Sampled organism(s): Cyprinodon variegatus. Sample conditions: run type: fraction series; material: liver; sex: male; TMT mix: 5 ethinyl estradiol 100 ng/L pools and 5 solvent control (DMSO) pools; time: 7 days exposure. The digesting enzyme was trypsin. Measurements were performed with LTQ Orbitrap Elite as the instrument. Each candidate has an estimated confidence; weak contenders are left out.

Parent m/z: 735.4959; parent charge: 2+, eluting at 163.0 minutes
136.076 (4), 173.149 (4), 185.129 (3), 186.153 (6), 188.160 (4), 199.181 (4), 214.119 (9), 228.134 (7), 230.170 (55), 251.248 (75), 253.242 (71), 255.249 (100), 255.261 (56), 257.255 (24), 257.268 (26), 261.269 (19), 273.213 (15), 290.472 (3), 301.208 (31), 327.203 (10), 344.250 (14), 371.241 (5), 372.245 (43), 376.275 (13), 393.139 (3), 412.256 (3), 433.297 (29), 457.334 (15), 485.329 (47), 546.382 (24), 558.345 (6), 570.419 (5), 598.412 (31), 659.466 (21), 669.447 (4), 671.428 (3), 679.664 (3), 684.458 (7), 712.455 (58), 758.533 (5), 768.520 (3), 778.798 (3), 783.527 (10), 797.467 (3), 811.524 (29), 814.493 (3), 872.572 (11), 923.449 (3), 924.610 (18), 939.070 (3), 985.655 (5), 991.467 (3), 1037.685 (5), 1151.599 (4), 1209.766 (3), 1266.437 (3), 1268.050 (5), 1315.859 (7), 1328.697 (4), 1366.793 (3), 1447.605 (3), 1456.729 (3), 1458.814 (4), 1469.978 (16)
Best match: [+229.1629]-AALLNVLIGK[+229.1629]
Assignment confidence: very high, 99%
Theoretical neutral mass: 1468.9747 Da; Share of listed intensity explained: 53%; Cleavages seen: 9 of 9; Protein's organism: Cyprinodon variegatus; Stretches of unproven order: none
Annotated peaks: 376.275 y1 +K[+229.1629] | 433.297 y2 +G | 546.382 y3 +I | 659.466 y4 +L | 758.533 y5 +V | 872.572 y6 +N | 985.655 y7 +L | 301.208 b1 +[+229.1629]-A | 372.245 b2 +A | 485.329 b3 +L | 598.412 b4 +L | 712.455 b5 +N | 811.524 b6 +V | 924.610 b7 +L | 1037.685 b8 +I | 273.213 a1 | 344.250 a2 | 457.334 a3 | 570.419 a4 | 684.458 a5 | 783.527 a6 | 1469.978 precursor | 185.129 internal-AL | 214.119 internal-NV | 228.134 internal-LN | 327.203 internal-LNV | 412.256 internal-ALLN | 230.170 tag ion